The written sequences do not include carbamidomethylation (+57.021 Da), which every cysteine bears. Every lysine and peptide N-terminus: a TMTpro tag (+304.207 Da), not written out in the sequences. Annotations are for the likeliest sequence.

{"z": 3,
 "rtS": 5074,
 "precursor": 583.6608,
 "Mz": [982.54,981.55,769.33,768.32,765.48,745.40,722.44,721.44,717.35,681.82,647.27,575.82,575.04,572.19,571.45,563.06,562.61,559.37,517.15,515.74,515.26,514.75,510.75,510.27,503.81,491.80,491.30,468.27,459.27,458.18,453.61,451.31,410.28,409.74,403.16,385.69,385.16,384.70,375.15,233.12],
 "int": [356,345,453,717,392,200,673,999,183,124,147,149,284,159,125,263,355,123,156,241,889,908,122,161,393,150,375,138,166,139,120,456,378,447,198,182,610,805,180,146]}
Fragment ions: 768.32 = y8, 384.70 = y8++, 514.75 = y10++ +PY, 571.45 = y11++ +L, 721.44 = b4, 981.55 = b6 +PY, 559.37 = b8-H2O++, 769.33 = y8 isotope
ID: VFGLPYPGGPAVDR
Probability: 60%
Observed mass: 1747.961 Da

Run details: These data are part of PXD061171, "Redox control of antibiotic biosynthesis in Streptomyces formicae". The sample originates from Streptomyces formicae. Peptides were generated by digestion with trypsin. Run on Orbitrap Eclipse, fragmented with CID. MS2 resolution: low (0.5 m/z tolerance).